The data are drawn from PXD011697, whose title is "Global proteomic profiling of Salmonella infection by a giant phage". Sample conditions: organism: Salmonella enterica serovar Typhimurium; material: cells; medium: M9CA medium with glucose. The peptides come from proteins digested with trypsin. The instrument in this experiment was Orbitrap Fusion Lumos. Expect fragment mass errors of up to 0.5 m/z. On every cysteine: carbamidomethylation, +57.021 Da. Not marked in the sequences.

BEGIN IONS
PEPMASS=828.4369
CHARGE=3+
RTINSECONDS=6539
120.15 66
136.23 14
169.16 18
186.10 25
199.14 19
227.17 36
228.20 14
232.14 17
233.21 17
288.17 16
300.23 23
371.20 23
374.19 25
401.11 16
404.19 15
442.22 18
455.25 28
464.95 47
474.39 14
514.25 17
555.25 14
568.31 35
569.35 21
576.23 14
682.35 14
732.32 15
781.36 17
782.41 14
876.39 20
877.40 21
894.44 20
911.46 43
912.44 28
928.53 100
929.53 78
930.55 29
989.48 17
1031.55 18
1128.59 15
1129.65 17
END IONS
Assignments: {"474.39": "y4", "732.32": "y6", "928.53": "y8", "464.95": "y8++", "1128.59": "y10", "186.10": "b2", "300.23": "b3", "371.20": "b4", "442.22": "b5", "555.25": "b6", "911.46": "b9", "876.39": "b17++", "169.16": "b2-NH3", "781.36": "b8-NH3", "894.44": "b9-NH3", "120.15": "F immonium", "912.44": "b9 isotope"}
Likeliest peptide: NANAALENLPEFASLPVEELITK (90%)
Mods: none
Matched intensity: 50%
Cleavages seen: 10 of 22
Residues the ladder does not order: N1-A2, E7-L9, P10-A13, S14-L15, P16-V17, L20-K23